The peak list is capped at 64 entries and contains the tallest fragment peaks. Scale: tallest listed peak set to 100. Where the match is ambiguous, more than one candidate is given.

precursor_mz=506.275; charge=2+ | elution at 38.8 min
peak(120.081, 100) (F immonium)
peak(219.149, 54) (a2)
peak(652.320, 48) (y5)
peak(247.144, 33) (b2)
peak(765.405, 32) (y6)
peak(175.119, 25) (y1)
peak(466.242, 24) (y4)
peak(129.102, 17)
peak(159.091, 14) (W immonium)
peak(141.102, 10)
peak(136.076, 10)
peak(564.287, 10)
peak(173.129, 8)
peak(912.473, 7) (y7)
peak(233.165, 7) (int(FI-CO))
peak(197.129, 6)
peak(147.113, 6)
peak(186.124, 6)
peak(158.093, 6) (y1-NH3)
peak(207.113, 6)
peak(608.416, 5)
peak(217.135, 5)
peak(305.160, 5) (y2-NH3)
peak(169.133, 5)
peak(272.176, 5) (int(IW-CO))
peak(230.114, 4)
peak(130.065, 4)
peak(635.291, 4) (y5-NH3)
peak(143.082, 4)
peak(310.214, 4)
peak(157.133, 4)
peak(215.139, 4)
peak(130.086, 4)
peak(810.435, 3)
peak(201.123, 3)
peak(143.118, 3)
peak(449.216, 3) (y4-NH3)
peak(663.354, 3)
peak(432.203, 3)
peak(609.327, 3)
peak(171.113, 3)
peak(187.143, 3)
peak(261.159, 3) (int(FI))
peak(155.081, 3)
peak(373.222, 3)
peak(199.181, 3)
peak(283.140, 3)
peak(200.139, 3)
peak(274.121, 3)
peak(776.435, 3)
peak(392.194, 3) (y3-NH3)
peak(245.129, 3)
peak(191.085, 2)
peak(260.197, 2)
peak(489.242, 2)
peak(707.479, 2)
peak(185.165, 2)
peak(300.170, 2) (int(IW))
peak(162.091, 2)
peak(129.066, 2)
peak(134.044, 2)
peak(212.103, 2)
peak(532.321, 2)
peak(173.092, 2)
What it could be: {"VFIWGSFR": "99%"}
Calculated mass: 1010.5338 Da
Backbone bonds with an ion: 5 of 7
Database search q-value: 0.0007
Organism: Gallus gallus
Neutral mass: 1010.535 Da

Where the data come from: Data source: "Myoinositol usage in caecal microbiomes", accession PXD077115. Sample: Gallus gallus. Recorded for this sample: material: enrichment culture cell pellet from caecal digesta; treatment: 13C-labelled myo-inositol, 1 mM; dose: 1 mM; time: 8 hour incubation; medium: anaerobic minimal medium, 39 °C. Protease for the digest: trypsin. For these measurements the instrument was Q Exactive HF and fragmentation was done by HCD.